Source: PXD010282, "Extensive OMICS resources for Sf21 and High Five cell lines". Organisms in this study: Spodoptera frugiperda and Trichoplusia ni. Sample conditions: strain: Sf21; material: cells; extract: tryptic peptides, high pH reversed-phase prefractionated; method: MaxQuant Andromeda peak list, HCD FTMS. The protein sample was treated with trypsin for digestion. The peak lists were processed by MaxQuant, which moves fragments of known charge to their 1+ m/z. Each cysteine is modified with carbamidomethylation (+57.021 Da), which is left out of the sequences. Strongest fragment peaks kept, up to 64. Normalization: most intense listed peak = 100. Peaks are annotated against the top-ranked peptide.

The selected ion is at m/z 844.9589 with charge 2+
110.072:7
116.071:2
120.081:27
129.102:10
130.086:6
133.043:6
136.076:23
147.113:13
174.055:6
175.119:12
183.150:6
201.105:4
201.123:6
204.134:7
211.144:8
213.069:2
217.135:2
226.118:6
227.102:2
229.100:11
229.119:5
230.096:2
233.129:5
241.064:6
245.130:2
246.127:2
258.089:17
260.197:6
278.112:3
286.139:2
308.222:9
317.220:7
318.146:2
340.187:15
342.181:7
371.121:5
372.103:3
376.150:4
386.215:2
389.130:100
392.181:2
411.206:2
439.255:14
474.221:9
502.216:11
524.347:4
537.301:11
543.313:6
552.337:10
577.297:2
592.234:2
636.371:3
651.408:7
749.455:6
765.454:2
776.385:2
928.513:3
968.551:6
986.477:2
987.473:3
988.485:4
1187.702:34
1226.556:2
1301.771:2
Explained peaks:
b3	389.130
y10	1187.702
imm(Y)	136.076
b2	258.089
int PLE	340.187
int PLEV	439.255
y1	147.113
y4	537.301
b4	502.216
int PM	229.100
int PLEVL	552.337
y1-H2O	129.102
a4	474.221
int LP	211.144
int PLEVLV	651.408
y2	260.197
y6	749.455
a1	133.043
int LP-CO	183.150
int EV-CO	201.123
y1-NH3	130.086
b3-H2O	371.121
int EV	229.119
int PM-CO	201.105
int NY	278.112
y5	636.371
a2	230.096
int ML-CO	217.135
int ML	245.130
Match: CPMLPLEVLVNYIK
Reliability: 99%
PTMs: only the fixed ones | Molecular formula: C78H129N17O20S2 | Theoretical neutral mass: 1687.9041 Da | Mass error: -0.5 ppm | Explained intensity: 69% | Bonds covered: 8 of 13 | Source protein: E3 ubiquitin-protein ligase (LOC118264759, A0A2H1VK71) | Residues: 238-251 | Taxon: Spodoptera frugiperda | Neutral mass: 1687.903 Da